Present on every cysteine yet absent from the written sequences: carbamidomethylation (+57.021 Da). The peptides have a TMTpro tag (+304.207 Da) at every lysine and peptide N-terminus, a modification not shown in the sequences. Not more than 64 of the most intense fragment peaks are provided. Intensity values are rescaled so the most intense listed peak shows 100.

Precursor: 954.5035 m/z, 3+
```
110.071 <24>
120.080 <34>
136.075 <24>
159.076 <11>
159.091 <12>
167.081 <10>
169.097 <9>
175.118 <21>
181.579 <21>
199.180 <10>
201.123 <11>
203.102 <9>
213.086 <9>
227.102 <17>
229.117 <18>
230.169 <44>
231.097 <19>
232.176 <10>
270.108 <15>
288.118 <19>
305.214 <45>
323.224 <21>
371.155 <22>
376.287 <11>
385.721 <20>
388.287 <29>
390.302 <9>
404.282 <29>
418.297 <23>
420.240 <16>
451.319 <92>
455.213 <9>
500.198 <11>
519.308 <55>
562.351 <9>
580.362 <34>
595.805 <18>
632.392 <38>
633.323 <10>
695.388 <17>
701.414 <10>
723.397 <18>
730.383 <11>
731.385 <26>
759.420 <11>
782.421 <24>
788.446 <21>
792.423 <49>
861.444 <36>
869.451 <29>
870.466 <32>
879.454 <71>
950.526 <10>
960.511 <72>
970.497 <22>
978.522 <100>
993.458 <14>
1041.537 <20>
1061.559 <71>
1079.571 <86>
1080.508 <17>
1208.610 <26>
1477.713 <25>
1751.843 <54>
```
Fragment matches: {"451.319": "y1", "580.362": "y2", "695.388": "y3", "782.421": "y4", "869.451": "y5", "970.497": "y6", "1041.537": "y7", "404.282": "b1", "519.308": "b2", "632.392": "b3", "792.423": "b4", "879.454": "b5", "978.522": "b6", "1079.571": "b7", "1208.610": "b8", "562.351": "y2-H2O", "861.444": "b5-H2O", "960.511": "b6-H2O", "1061.559": "b7-H2O", "1477.713": "b11-H2O", "376.287": "a1", "950.526": "a6", "159.076": "internal GT", "201.123": "internal VT", "203.102": "internal TE-CO", "213.086": "internal TE-H2O", "229.117": "internal DL", "231.097": "internal TE", "270.108": "internal TEG-H2O", "288.118": "internal TEG", "305.214": "intact tag"}
First choice: VDLCSVTEGTEVILATSSDEK
Match probability: 99%
Mods: only the fixed ones; Elemental formula: C109[13C]14H207N25[15N]4O45S; Protein match: Intraflagellar transport protein 25 homolog (Ift25, Q9D6H2); Position in protein: 4-24; Observed mass: 2860.489 Da; Residues the ladder does not order: G9-L14

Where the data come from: Material from Mus musculus was analysed. Digestion protease: trypsin. Spectrometer: Orbitrap Fusion Lumos.